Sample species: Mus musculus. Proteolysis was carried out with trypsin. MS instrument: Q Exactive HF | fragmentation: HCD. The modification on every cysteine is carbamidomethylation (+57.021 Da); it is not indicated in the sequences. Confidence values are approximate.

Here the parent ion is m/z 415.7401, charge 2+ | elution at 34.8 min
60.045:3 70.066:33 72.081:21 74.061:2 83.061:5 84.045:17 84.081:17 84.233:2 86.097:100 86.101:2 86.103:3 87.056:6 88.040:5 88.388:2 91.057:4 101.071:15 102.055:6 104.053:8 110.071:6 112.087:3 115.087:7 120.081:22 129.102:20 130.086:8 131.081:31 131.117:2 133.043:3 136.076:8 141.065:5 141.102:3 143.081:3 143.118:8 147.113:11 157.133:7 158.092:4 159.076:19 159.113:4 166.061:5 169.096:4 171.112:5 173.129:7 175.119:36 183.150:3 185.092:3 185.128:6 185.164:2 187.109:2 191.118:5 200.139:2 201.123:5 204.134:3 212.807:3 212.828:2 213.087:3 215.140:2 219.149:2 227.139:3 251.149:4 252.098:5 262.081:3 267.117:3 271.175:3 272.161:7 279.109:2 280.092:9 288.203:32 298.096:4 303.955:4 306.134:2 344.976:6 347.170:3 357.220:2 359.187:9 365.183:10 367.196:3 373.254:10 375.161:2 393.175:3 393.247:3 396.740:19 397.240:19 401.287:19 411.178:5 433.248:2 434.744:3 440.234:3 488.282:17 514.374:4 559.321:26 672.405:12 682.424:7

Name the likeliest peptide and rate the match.
* SALADVVR: 99%

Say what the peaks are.
60.045 (a1); 72.081 (immonium V); 86.097 (immonium L/I); 88.040 (immonium D); 112.087 (immonium R-NH3); 131.081 (a2); 141.065 (b2-H2O); 158.092 (y1-NH3); 159.076 (b2); 175.119 (y1); 272.161 (b3); 373.254 (y3); 488.282 (y4); 559.321 (y5); 672.405 (y6)

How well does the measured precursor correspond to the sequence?
Calculation gives m/z 415.7402, hence an error of -0.1 ppm.

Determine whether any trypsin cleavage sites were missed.
It has none.